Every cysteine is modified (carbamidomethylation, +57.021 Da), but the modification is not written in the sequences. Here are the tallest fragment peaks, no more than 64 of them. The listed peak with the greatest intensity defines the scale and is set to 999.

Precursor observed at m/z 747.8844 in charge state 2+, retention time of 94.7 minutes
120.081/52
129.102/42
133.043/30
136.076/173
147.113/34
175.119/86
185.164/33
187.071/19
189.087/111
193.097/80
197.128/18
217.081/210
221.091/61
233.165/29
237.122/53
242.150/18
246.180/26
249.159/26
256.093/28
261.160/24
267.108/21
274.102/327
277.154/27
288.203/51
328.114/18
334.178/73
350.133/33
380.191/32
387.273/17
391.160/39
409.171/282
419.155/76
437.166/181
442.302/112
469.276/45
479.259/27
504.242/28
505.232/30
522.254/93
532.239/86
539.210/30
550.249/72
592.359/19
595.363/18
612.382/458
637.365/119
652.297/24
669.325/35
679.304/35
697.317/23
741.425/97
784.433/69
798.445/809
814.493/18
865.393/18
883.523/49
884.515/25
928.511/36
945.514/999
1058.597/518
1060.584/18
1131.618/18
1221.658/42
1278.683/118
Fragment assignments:
175.119	y1 +R
288.203	y2 +I
387.273	y3 +V
612.382	y5 +PQ
741.425	y6 +E
798.445	y7 +G
945.514	y8 +F
1058.597	y9 +L
1221.658	y10 +Y
1278.683	y11 +G
217.081	b2 +SE
274.102	b3 +G
437.166	b4 +Y
550.249	b5 +L
697.317	b6 +F
256.093	b3-H2O
419.155	b4-H2O
532.239	b5-H2O
679.304	b6-H2O
189.087	a2
409.171	a4
522.254	a5
669.325	a6
187.071	internal-EG
193.097	internal-GY-CO
221.091	internal-GY
233.165	internal-LF-CO
249.159	internal-YL-CO
261.160	internal-LF
277.154	internal-YL
334.178	internal-GYL
350.133	internal-EGY
120.081	imm. F
136.076	imm. Y
What it could be:
  SEGYLFGEPQVIR	0.99
Formula: C68H103N17O21; Mass error: +1.9 ppm; Bonds covered: 10 of 12; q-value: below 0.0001; Neutral mass: 1493.754 Da; Order taken from the database: S1-E2, P9-Q10

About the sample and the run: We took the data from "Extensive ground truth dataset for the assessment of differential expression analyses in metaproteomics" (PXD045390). Digest: trypsin. Which instrument and fragmentation? Orbitrap Exploris 480 and HCD.